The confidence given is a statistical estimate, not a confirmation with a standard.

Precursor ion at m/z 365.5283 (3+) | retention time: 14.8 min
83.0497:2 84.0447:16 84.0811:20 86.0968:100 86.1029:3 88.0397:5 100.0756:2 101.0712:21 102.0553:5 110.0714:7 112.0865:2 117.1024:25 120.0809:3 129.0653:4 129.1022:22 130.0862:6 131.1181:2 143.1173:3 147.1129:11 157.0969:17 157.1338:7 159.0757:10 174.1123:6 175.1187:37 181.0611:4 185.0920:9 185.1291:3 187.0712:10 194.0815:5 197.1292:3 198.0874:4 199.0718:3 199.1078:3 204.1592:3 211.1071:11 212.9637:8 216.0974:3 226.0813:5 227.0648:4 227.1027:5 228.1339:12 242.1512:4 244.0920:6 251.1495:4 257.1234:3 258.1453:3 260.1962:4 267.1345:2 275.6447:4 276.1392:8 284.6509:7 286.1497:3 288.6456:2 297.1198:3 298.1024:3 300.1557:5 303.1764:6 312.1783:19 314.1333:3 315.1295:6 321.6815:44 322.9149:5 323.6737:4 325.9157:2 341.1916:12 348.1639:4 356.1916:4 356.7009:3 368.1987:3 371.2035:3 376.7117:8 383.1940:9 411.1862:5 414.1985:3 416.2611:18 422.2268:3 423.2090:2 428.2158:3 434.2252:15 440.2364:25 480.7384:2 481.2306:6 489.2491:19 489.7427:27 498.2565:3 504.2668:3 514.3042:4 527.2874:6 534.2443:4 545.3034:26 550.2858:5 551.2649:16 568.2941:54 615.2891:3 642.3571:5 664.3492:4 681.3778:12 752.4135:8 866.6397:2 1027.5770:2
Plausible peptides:
- VQDAIQQHR	secure, 99%
Modified residues: none
Chemical formula: C45H75N17O15
Calculated mass: 1093.5629 Da
Intensity explained: 58%
Measured neutral mass: 1093.563 Da
Order not fixed by the main ion series: none
Interpreted peaks:
immonium L/I	86.0968
y4+	568.2941
y1+	175.1187
y8-NH3++	489.7427
y3+	440.2364
immonium Q	101.0712
y8-H2O++	489.2491
y2+	312.1783
immonium Q-NH3	84.0447
y4-NH3+	551.2649
y7++	434.2252
b2+	228.1339
y5++	341.1916
y5+	681.3778
b2-NH3+	211.1071
int. DA-CO	159.0757
int. DA	187.0712
y6++	376.7117
y4-NH3++	276.1392
y6+	752.4135
immonium H	110.0714
int. AI-CO	157.1338
y4++	284.6509
int. QDA	315.1295
int. QD	244.0920
b5+	527.2874
immonium D	88.0397
y4-H2O+	550.2858
int. DAI	300.1557
int. IQ	242.1512
y5-NH3+	664.3492
b4+	414.1985
y8++	498.2565
int. QD-CO	216.0974
int. QQ	257.1234
y6-NH3++	368.1987
y3-H2O+	422.2268
int. QDAI	428.2158
int. AI	185.1291
y3-NH3+	423.2090
immonium R-NH3	112.0865

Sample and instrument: The sample material stems from Bos taurus. The protease used was trypsin. The experiment used Q Exactive HF as its mass spectrometer.